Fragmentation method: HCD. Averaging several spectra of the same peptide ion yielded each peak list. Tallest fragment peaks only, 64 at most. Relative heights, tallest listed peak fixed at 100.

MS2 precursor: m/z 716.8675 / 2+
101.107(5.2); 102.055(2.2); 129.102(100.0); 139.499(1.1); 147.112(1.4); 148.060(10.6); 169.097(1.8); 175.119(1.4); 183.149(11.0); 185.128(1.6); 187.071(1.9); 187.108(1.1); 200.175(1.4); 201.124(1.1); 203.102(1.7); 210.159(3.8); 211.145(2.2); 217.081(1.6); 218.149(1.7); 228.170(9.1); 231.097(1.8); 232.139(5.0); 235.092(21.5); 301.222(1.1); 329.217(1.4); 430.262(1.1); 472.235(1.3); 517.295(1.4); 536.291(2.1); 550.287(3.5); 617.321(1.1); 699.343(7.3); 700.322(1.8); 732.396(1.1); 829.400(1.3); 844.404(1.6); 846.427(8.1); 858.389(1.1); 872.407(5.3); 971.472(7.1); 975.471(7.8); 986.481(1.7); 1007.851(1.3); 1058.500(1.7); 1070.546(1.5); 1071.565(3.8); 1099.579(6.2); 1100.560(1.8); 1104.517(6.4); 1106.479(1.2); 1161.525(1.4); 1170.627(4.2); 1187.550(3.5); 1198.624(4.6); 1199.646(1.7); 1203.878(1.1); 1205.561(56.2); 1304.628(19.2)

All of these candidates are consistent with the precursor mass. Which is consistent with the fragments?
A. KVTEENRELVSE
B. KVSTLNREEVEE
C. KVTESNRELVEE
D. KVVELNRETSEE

It's A: KVTEENRELVSE.

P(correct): 99%
Assignments: y1 148.060 | y2 235.092 | y7 846.427 | y8 975.471 | y9 1104.517 | y10 1205.561 | y11 1304.628 | b2 228.170 | b3 329.217 | b8 986.481 | b9 1099.579 | b9++ 550.287 | b10 1198.624 | y2-H2O 217.081 | y7-NH3 829.400 | y10-H2O 1187.550 | b2-H2O 210.159 | b2-NH3 211.145 | a1 101.107 | a2 200.175 | a3 301.222 | a9 1071.565 | int(VS-H2O) 169.097 | int(VS) 187.108 | int(VT) 201.124 | int(TE-CO) 203.102 | int(TE) 231.097 | Imm-E 102.055 | b10 iso1 1199.646